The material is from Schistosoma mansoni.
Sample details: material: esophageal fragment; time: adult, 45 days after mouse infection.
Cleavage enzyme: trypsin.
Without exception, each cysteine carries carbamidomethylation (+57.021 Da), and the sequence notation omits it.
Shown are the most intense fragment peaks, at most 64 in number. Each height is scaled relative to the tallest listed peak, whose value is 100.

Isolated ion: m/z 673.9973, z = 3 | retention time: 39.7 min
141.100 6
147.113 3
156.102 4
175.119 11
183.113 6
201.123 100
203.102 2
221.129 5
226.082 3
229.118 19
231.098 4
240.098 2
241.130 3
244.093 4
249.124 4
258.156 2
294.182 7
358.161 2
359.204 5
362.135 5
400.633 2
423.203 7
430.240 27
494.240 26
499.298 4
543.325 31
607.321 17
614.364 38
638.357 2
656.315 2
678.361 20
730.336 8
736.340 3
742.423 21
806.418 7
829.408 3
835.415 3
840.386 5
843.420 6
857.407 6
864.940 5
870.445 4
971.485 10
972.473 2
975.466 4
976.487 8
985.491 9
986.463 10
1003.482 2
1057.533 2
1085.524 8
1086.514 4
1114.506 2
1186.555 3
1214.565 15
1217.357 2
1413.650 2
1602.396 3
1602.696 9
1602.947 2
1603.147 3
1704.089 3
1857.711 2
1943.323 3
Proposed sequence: DLEDTRLQNEQAIATM(+15.99)R - 0.99
Mass error: +0.5 ppm
Explained intensity: 72%
Cleavages seen: 12 of 16
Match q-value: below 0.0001
Neutral mass: 2018.970 Da
Order taken from the database: D1-L2, D4-R6, T15-M16
Matched peaks:
mz,ion
201.123,a2
614.364,y6-CH4SO
543.325,y5-CH4SO
430.240,y4-CH4SO
494.240,y4
742.423,y7-CH4SO
678.361,y6
229.118,b2
607.321,y5
1214.565,b10
175.119,y1
971.485,b8
730.336,b6
1085.524,b9
806.418,y7
423.203,y3
843.420,b7
359.204,y3-CH4SO
499.298,int TRLQ
244.093,int NE
226.082,int NE-H2O
258.156,y2-CH4SO
1413.650,b12
358.161,b3
203.102,y3-H2O²⁺
1057.533,a9